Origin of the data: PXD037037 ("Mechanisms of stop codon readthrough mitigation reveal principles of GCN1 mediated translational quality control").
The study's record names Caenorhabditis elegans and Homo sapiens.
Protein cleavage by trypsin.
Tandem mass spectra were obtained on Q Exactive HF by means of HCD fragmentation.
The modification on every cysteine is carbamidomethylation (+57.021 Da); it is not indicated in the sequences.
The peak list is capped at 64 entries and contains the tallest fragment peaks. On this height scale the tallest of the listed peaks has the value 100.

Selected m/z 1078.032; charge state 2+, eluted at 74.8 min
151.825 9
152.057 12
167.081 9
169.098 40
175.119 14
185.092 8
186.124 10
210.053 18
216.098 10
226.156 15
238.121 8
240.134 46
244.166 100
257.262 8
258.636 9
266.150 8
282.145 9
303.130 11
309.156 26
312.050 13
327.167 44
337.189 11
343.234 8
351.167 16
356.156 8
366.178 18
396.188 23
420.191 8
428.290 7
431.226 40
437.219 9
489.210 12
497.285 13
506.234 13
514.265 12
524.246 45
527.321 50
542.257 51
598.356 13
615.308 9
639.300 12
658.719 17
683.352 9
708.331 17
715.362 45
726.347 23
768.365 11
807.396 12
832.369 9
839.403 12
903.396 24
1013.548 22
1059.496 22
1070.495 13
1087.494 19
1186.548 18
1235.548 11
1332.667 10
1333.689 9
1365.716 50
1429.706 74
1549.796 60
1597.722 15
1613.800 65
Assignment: PAASSQPSPPAQM(+15.99)YQAPSVPK - high
Formula: C94H147N25O31S | Calculated monoisotopic mass: 2154.0416 Da | Matched intensity: 64% | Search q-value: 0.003 | Neutral mass: 2154.049 Da
Peak annotations: [(244.17, "y2+"), (343.23, "y3+"), (527.32, "y5+"), (598.36, "y6+"), (1332.67, "y12+"), (1429.71, "y13+"), (715.36, "y13++"), (1613.80, "y15+"), (807.40, "y15++"), (169.10, "b2+"), (240.13, "b3+"), (327.17, "b4+"), (542.26, "b6+"), (726.35, "b8+"), (226.16, "y2-H2O+"), (1365.72, "y13-CH4SO+"), (1549.80, "y15-CH4SO+"), (309.16, "b4-H2O+"), (396.19, "b5-H2O+"), (524.25, "b6-H2O+"), (708.33, "b8-H2O+"), (514.27, "a6+"), (167.08, "internal PS-H2O"), (185.09, "internal PS"), (216.10, "internal SQ"), (266.15, "internal PPA"), (282.15, "internal PSP"), (303.13, "internal SSQ")]